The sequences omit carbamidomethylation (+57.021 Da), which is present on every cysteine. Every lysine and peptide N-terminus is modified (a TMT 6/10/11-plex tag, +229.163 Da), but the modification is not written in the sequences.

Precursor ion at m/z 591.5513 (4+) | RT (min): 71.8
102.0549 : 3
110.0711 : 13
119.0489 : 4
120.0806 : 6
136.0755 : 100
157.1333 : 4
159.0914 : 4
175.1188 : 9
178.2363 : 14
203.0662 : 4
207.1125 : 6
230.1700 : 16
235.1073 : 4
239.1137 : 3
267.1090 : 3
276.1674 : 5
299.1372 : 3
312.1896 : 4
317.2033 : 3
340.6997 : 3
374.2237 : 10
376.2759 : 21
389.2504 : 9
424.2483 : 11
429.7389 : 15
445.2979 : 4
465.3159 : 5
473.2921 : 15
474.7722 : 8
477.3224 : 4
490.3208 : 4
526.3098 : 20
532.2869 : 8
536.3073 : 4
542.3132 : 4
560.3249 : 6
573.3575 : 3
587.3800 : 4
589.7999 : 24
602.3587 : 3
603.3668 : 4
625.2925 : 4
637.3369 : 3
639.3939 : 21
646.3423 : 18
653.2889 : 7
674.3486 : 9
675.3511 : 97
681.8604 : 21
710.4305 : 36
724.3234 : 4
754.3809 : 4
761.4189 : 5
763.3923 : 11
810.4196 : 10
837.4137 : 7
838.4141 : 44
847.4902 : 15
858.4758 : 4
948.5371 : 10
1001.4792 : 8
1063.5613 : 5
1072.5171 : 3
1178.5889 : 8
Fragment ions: 175.1188 y1 +R, 276.1674 y2 +T, 389.2504 y3 +I, 526.3098 y4 +H, 639.3939 y5 +L, 710.4305 y6 +A, 847.4902 y7 +H, 424.2483 y7++, 948.5371 y8 +T, 474.7722 y8++, 1063.5613 y9 +D, 532.2869 y9++, 1178.5889 y10 +D, 589.7999 y10++, 646.3423 y11++ +L, 681.8604 y12++ +A, 763.3923 y13++ +Y, 317.2033 b1 +S, 374.2237 b2 +G, 473.2921 b3 +V, 560.3249 b4 +S, 675.3511 b5 +D, 838.4141 b6 +Y, 1001.4792 b7 +Y, 1072.5171 b8 +A, 637.3369 y11-H2O++, 754.3809 y13-H2O++, 542.3132 b4-H2O, 445.2979 a3, 810.4196 a6, 203.0662 SD internal, 207.1125 YA-CO internal, 235.1073 YA internal, 239.1137 TH internal, 110.0711 Imm-H, 136.0755 Imm-Y, 230.1700 tag ion
Sequence: SGVSDYYALDDTHALHITR (0.99)
Molecular formula: C101[13C]4H160N27[15N]O34; Theoretical neutral mass: 2362.1756 Da; Cleavages seen: 18 of 18; Species: Felis catus; Measured neutral mass: 2362.176 Da; Residues the ladder does not order: none

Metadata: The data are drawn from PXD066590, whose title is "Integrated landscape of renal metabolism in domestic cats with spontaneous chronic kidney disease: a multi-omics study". Organism(s): Felis catus. Proteolysis: trypsin. Source instrument: Orbitrap Fusion Lumos.